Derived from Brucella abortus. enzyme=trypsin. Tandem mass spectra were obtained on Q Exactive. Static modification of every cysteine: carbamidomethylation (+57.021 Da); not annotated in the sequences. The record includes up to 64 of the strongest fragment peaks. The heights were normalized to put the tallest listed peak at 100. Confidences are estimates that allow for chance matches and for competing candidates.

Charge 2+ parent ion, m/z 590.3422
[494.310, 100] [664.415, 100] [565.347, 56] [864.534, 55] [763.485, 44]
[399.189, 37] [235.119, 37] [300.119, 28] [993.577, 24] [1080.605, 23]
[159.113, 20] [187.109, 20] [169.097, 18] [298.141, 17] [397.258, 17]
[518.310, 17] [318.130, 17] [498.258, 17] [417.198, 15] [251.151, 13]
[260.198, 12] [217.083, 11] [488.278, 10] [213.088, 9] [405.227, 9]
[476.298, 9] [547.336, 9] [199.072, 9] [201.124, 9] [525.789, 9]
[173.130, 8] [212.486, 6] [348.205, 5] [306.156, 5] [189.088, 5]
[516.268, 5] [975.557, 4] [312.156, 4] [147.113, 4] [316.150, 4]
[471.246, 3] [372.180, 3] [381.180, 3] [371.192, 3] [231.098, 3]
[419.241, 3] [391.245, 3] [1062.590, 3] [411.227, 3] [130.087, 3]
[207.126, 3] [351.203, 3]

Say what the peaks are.
y1-NH3 at 130.087 | y1 at 147.113 | a2 at 159.113 | b2-H2O at 169.097 | internal TV-CO at 173.130 | b2 at 187.109 | internal SE-CO at 189.088 | internal SE-H2O at 199.072 | internal TV at 201.124 | internal PH-CO at 207.126 | internal ET-H2O at 213.088 | internal SE at 217.083 | internal ET at 231.098 | internal PH at 235.119 | internal HL at 251.151 | y2 at 260.198 | b3-H2O at 298.141 | internal SET-H2O at 300.119 | internal APH at 306.156 | b3 at 316.150 | internal SET at 318.130 | internal PHL at 348.205 | y3 at 397.258 | b4-H2O at 399.189 | internal VAPH at 405.227 | b4 at 417.198 | internal APHL at 419.241 | y4-H2O at 476.298 | y4 at 494.310 | b5-H2O at 498.258 | b5 at 516.268 | y5 at 565.347 | y6 at 664.415 | y7 at 763.485 | y8 at 864.534 | y9-H2O at 975.557 | y9 at 993.577 | y10-H2O at 1062.590 | y10 at 1080.605

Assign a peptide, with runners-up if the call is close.
1) VSETVVAPHLK (prob. 99%)

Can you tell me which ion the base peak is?
mz=494.310; ion=y4; description=the last 4 residues (PHLK), charge 1+

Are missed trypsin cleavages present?
Missed cleavages: none.

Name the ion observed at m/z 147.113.
Identity of m/z 147.113: y1 - the last residue (K), charge 1+.